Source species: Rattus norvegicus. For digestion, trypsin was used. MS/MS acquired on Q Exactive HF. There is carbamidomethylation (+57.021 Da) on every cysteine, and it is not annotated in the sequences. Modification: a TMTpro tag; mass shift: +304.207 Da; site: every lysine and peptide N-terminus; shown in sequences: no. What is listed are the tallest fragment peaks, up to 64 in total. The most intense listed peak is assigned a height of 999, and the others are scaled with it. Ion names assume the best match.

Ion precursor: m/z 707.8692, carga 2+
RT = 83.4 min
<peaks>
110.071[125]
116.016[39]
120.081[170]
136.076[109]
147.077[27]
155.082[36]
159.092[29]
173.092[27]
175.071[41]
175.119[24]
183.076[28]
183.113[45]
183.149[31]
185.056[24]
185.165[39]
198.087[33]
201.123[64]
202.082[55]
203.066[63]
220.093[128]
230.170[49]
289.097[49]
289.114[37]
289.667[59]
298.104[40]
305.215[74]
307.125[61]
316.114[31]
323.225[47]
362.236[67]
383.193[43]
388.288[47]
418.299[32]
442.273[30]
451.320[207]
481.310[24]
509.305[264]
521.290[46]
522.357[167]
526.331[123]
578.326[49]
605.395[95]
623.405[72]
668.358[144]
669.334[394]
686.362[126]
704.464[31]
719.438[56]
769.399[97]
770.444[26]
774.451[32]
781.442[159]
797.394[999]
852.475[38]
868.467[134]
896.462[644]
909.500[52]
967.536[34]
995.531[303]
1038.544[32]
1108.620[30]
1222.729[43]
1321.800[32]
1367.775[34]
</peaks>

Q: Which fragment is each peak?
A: y2 (220.093) | y3 (307.125) | b1 (362.236) | b2 (509.305) | b3 (669.334) | b4 (797.394) | b5 (896.462) | b6 (995.531) | b7 (1108.620) | y2-H2O (202.082) | y2-NH3 (203.066) | y3-H2O (289.114) | a2 (481.310) | a4 (769.399) | a5 (868.467) | a6 (967.536) | int. SS-CO (147.077) | int. SS (175.071) | int. IS-H2O (183.113) | int. IS (201.123) | int. CQ (289.097) | F immonium (120.081) | tag ion (305.215)

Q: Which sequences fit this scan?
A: GFCQVVISSN, very strong

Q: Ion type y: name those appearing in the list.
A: y2 and y3.

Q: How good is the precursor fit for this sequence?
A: The m/z calculates to 707.8696, so the error is -0.6 ppm.